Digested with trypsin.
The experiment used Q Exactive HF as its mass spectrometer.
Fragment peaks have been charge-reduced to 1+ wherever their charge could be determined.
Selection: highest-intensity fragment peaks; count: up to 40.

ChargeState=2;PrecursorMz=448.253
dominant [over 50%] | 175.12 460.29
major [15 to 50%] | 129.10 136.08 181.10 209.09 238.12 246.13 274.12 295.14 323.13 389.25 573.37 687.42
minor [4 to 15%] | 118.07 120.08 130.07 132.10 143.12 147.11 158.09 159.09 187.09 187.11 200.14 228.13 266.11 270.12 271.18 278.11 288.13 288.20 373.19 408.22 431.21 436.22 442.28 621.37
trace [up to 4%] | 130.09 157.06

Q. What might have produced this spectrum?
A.
  [-17.0265]-QPGGLATLR - 0.99

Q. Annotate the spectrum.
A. y1-NH3 = 158.09, y1 = 175.12, a2 = 181.10, b2 = 209.09, int(GGL) = 228.13, a3 = 238.12, b3 = 266.11, y2-NH3 = 271.18, y2 = 288.20, a4 = 295.14, b4 = 323.13, y3 = 389.25, a5 = 408.22, b5 = 436.22, y4-H2O = 442.28, y4 = 460.29, y5 = 573.37, y7 = 687.42

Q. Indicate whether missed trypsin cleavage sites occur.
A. None.

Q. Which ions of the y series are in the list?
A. y1, y2, y3, y4, y5 and y7.